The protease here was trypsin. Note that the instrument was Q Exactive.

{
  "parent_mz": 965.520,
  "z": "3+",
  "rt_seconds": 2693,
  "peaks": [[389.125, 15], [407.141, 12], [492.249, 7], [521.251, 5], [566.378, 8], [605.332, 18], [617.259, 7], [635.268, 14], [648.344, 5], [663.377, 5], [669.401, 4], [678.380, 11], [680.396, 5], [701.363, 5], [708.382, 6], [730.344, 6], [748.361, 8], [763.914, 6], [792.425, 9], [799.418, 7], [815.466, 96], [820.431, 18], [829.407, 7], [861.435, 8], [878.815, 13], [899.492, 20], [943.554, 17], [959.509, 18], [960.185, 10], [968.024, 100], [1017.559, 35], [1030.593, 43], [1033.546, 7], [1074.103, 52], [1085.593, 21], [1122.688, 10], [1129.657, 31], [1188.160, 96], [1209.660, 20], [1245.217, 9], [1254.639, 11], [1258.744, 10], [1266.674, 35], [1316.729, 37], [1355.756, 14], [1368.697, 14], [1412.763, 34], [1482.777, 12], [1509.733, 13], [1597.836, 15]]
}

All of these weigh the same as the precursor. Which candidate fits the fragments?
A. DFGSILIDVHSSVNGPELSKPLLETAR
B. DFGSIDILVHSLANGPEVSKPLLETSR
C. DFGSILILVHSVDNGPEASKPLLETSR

DFGSIDILVHSLANGPEVSKPLLETSR, choice B.

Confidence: 0.99
Peak labels:
492.249 y4
605.332 y5
815.466 y7
943.554 y8
1030.593 y9
1129.657 y10
1355.756 y12
678.380 y12++
1412.763 y13
763.914 y14++
1597.836 y15
799.418 y15++
899.492 y17++
968.024 y18++
1017.559 y19++
1074.103 y20++
1188.160 y22++
1316.729 y25++
635.268 b6
748.361 b7
861.435 b8
1368.697 b13
1482.777 b14
1266.674 b24++
617.259 b6-H2O
730.344 b7-H2O
959.509 prec-H2O+++